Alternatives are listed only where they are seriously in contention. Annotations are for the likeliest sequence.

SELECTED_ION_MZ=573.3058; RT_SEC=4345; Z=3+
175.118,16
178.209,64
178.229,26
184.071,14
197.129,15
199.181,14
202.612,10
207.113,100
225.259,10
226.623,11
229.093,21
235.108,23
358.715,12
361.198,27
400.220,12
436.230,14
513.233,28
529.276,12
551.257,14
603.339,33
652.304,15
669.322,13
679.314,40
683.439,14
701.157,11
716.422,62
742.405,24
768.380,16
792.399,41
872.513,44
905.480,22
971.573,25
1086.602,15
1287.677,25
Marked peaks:
mz,ion
207.11,a2+
716.42,y4+
872.51,y6+
603.34,y3+
513.23,int(PVNSD)
361.20,y2+
1287.68,y10+
971.57,y7+
742.41,y12++
235.11,b2+
175.12,y1+
197.13,int(PV)
1086.60,y8+
358.72,y4++
Suggested sequence: SFPVNSDVGVLK(+114.04)WR
Posterior probability: 99%
Runners-up: n/a
Formula: C78H120N22O22 | Calculated monoisotopic mass: 1716.8948 Da | Precursor mass error: +0.5 ppm | Share of listed intensity explained: 53% | Backbone bonds with an ion: 9 of 13 | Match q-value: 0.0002 | Protein match: Coatomer subunit delta (ARCN1, P48444) | Organism: Homo sapiens | Neutral mass: 1716.896 Da | Stretches of unproven order: S1-F2, P3-V4, N5-S6, G9-V10

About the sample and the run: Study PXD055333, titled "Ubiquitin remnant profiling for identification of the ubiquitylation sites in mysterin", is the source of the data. The specimen is from Homo sapiens. Sample details: strain: HEK293T; material: cells; genotype: mysterin RING finger and RZ finger mutant (H4014N/H4509A) overexpression; extract: K-ε-GG ubiquitin remnant peptide enrichment. Peptides were produced with trypsin as the protease. The instrument in this experiment was Orbitrap Fusion Lumos; ions were fragmented by HCD.